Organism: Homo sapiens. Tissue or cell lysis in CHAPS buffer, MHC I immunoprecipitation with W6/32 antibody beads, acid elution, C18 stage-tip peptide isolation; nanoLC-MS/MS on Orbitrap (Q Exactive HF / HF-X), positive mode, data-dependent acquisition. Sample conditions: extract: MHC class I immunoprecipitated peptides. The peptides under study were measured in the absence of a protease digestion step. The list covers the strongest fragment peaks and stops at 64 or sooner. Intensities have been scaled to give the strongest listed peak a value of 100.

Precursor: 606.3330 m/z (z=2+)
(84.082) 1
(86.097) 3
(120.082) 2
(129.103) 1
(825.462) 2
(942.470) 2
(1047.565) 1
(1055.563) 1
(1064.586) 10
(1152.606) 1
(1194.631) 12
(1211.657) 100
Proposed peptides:
  RISSIREFGF: 0.60
Measured neutral mass: 1210.651 Da
Assigned peaks: 1211.657 p, 86.097 immonium L/I, 120.082 immonium F, 825.462 b7-NH3, 942.470 y8, 1055.563 y9